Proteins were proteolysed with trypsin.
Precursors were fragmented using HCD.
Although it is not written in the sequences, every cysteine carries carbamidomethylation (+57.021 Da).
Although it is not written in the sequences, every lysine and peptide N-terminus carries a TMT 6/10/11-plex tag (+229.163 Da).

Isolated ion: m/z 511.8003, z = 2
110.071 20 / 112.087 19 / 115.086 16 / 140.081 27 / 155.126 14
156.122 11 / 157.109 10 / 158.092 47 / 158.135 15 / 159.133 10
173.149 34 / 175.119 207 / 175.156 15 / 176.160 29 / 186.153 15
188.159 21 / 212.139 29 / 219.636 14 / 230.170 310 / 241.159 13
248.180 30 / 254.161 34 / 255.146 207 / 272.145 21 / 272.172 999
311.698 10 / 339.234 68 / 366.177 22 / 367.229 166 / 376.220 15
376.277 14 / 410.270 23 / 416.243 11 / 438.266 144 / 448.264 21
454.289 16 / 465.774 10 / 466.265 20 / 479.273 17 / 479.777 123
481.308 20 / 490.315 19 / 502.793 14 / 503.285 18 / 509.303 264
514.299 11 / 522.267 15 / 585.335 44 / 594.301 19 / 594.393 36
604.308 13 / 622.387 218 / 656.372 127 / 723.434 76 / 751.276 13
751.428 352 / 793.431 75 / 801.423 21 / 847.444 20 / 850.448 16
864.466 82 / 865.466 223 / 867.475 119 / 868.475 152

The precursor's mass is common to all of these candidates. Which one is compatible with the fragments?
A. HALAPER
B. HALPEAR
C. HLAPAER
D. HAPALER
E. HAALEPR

The answer is HAALEPR, option E.

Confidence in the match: 98%
Peak annotations:
110.071 → Imm-H
112.087 → Imm-R-NH3
157.109 → y1-H2O
158.092 → y1-NH3
175.119 → y1
230.170 → whole tag
254.161 → y2-H2O
255.146 → y2-NH3
272.172 → y2
311.698 → b4^2+
339.234 → a1
367.229 → b1
376.220 → b5^2+
410.270 → a2
438.266 → b2
481.308 → a3
502.793 → precursor-H2O^2+
503.285 → precursor-NH3^2+
509.303 → b3
514.299 → y4
585.335 → y5
594.393 → a4
622.387 → b4
656.372 → y6
723.434 → a5
751.428 → b5